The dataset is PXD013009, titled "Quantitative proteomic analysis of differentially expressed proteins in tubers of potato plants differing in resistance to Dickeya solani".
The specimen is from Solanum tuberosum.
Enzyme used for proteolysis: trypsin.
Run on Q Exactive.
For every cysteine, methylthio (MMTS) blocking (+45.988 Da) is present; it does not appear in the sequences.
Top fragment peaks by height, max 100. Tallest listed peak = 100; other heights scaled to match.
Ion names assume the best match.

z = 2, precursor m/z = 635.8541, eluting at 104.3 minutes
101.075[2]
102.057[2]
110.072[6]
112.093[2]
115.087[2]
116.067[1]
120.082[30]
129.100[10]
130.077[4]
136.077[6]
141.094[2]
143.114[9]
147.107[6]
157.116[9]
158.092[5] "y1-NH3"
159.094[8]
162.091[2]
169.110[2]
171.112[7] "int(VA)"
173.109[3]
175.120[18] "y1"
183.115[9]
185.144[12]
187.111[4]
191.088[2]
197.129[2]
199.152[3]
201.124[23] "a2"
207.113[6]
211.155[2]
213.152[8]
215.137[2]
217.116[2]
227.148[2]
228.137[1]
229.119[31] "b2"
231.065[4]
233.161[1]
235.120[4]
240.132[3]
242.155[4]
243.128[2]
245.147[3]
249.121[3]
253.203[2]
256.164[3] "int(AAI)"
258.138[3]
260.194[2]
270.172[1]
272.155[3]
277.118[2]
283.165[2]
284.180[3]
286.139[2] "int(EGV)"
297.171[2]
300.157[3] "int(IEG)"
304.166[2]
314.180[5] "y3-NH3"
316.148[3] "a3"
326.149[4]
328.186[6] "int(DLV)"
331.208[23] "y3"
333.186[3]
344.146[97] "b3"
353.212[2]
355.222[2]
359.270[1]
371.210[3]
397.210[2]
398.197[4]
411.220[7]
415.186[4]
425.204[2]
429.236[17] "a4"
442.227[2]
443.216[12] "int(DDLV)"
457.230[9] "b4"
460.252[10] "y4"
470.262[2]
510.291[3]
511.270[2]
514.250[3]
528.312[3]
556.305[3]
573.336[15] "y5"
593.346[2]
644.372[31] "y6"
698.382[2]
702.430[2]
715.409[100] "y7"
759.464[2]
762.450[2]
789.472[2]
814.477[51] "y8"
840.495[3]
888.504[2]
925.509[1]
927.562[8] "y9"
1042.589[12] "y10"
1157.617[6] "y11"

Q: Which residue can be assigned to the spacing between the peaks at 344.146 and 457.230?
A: Taking the difference yields 113.084, in agreement with leucine or isoleucine (L/I), residue mass 113.084.

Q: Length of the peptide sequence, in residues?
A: Number of residues: 12.

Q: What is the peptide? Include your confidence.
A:
1) LDDLVAAIEGVR (very strong, 99%)

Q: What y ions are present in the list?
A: y1, y3, y4, y5, y6, y7, y8, y9, y10 and y11.

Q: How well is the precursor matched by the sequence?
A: Theoretical m/z = 635.8537, thus error = +0.6 ppm.

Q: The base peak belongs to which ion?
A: Assignment for m/z 715.409: y7, i.e. the last 7 residues (AAIEGVR), charge 1+.

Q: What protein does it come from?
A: Thioredoxin F1, chloroplastic (LOC102579084, M1C4Z5), residues 169 to 180 (shared; other genes: 1).